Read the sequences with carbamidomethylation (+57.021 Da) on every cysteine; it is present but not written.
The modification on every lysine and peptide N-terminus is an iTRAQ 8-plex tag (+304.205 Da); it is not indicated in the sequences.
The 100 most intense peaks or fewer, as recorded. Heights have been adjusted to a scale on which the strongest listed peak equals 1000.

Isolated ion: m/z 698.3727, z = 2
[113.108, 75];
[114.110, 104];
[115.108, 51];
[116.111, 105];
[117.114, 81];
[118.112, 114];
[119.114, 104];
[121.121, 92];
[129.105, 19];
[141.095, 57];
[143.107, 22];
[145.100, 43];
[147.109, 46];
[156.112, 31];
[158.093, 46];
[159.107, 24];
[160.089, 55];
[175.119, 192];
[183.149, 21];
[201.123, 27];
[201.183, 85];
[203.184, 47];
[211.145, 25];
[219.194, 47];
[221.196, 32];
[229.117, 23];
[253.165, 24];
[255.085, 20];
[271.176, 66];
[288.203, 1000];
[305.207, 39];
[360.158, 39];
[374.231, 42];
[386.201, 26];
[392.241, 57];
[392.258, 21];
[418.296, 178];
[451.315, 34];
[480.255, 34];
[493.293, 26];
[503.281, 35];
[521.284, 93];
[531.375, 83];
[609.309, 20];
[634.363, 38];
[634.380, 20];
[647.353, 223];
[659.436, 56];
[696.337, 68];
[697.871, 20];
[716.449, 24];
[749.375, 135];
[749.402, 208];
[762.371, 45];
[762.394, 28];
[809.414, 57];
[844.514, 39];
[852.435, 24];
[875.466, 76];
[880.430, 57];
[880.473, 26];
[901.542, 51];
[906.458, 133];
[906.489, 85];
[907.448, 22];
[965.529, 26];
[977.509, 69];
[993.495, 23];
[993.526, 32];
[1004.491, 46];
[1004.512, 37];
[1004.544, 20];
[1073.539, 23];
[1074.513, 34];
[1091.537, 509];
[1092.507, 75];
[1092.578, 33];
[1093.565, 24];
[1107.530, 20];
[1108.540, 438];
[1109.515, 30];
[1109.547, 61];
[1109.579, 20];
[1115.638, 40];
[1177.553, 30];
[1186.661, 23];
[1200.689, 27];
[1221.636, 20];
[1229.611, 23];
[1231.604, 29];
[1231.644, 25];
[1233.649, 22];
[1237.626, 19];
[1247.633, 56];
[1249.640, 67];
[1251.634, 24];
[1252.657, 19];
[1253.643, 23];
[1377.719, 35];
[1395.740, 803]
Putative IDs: {"SELDMLDIR": "99%"}
Calculated mass: 1394.7382 Da | Precursor error: -5.3 ppm | Backbone bonds with an ion: 8 of 8 | Precursor neutral mass: 1394.731 Da | Order not shown by the fragments: none
Assignments: 113.108 (reporter ion), 114.110 (reporter ion), 115.108 (reporter ion), 116.111 (reporter ion), 117.114 (reporter ion), 118.112 (reporter ion), 119.114 (reporter ion), 121.121 (reporter ion), 158.093 (y1-NH3), 175.119 (y1), 271.176 (y2-NH3), 288.203 (y2), 360.158 (LDM internal), 386.201 (y3-NH3), 392.241 (b1), 493.293 (a2), 503.281 (b2-H2O), 521.284 (b2), 634.363 (b3), 647.353 (y5), 749.402 (b4), 762.371 (y6), 875.466 (y7), 880.430 (b5), 965.529 (a6), 993.526 (b6), 1004.512 (y8), 1108.540 (b7), 1109.547 (b7+i), 1221.636 (b8), 1395.740 (parent)

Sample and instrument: The sample analysed here came from Mus musculus. Sample details: material: cultured fibroblast cells; time: 24 h treatment; medium: DMEM with 10% fetal bovine serum; mixed in run: normal NIH-3T3 and Ras-transformed NIH-3T3 cells treated with vehicle (DMSO), geldanamycin, PU-H71 or pochoxime A. Proteolytic enzyme: trypsin. MS/MS acquired on TripleTOF 5600.